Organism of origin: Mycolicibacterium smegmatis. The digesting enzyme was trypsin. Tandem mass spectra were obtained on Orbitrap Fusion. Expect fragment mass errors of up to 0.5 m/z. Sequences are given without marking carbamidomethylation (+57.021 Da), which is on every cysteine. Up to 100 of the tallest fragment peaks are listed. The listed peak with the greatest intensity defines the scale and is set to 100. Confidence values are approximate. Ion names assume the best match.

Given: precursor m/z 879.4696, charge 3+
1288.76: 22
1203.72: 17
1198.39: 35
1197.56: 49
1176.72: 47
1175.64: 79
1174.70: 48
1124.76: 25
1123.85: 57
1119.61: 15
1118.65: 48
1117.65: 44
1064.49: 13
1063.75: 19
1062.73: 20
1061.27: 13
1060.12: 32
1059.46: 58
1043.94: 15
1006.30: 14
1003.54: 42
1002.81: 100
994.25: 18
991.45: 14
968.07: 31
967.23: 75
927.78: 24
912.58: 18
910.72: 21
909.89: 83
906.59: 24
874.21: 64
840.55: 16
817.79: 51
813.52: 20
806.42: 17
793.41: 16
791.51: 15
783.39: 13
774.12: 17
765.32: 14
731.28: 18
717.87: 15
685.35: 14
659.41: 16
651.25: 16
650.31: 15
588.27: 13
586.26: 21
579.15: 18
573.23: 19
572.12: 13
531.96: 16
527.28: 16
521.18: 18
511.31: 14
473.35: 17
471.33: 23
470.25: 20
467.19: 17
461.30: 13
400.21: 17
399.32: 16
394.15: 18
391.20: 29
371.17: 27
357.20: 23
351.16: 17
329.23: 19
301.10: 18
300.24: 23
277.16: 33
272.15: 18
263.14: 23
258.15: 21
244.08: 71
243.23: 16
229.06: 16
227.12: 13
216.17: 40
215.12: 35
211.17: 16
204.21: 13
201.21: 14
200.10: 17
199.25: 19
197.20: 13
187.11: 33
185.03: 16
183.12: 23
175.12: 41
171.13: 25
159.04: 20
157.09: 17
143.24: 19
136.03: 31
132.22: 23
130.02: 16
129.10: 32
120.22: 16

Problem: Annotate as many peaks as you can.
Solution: 175.12 is y1 | 1062.73 is y9 | 531.96 is y9^2+ | 817.79 is y15^2+ | 874.21 is y16^2+ | 909.89 is y17^2+ | 967.23 is y18^2+ | 1002.81 is y19^2+ | 1059.46 is y20^2+ | 1123.85 is y21^2+ | 1197.56 is y22^2+ | 244.08 is b2 | 391.20 is b3 | 1003.54 is b9 | 1175.64 is b11 | 1118.65 is b21^2+ | 157.09 is y1-H2O | 1060.12 is b20-H2O^2+ | 216.17 is a2 | 120.22 is imm(F) | 159.04 is imm(W) | 1176.72 is b11 iso1

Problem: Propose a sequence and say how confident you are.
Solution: GWFELADAITAAGRDPQTHVVILR
Chance of being right: 99%